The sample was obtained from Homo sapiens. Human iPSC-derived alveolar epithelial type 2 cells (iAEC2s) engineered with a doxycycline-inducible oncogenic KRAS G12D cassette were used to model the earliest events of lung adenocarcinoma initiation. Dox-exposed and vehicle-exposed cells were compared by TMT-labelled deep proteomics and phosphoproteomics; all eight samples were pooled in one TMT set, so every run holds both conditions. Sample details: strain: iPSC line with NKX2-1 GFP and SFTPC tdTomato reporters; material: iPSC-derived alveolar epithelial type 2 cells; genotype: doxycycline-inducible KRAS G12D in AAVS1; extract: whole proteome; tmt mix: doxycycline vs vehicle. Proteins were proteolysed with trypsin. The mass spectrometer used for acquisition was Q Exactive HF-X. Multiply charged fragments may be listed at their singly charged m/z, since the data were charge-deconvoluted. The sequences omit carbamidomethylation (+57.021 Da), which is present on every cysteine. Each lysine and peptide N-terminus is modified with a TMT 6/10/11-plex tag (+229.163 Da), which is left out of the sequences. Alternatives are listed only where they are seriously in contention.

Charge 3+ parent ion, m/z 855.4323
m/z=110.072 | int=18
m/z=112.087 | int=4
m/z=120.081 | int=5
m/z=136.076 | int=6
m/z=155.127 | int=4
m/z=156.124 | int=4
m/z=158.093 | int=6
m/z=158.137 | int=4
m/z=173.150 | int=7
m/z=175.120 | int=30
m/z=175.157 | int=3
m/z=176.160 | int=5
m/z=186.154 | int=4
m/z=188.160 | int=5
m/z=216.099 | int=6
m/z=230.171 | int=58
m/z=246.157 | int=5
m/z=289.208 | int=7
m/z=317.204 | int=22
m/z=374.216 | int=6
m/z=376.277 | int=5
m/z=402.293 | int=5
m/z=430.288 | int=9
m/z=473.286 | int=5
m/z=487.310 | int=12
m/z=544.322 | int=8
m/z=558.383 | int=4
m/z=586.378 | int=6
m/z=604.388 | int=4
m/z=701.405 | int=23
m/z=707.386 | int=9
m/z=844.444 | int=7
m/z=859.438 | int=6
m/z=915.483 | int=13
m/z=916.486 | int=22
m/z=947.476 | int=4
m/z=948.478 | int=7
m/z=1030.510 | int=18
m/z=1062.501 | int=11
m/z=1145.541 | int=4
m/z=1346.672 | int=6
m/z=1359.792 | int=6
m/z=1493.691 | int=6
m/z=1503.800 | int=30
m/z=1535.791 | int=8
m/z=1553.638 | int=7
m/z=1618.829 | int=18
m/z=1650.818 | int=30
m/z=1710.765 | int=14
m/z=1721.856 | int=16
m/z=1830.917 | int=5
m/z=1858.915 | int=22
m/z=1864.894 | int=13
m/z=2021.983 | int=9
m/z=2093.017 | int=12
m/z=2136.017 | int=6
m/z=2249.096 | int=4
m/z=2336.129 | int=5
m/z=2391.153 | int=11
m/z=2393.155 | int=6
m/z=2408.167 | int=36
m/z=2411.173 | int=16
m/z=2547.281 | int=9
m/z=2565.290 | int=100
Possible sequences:
#1 SLGVDMDDKDDAHYAVQAR (prob. 0.99)
Elemental formula: C103[13C]8H176N28[15N]2O37S | Calculated mass: 2563.2742 Da | Precursor mass error: +0.3 ppm | Backbone bonds with an ion: 17 of 18 | From protein: GTP-binding protein 4 (GTPBP4, Q9BZE4) | Position in protein: 526-544 | Residues the ladder does not order: M6-D7
Peak labels: cleaved tag (230.171), y1+ (175.120), b5+ (701.405), b1+ (317.204), y9+ (1030.510), H immonium (110.072), y8+ (915.483), b3+ (487.310), b8+ (1062.501), b2+ (430.288), y6+ (707.386), y5+ (544.322), y7+ (844.444), a1+ (289.208), b4+ (586.378), y3+ (374.216), Y immonium (136.076), y1-NH3+ (158.093), y2+ (246.157), a2+ (402.293), y4+ (473.286), y10+ (1145.541), a4+ (558.383), b7+ (947.476), R-NH3 immonium (112.087)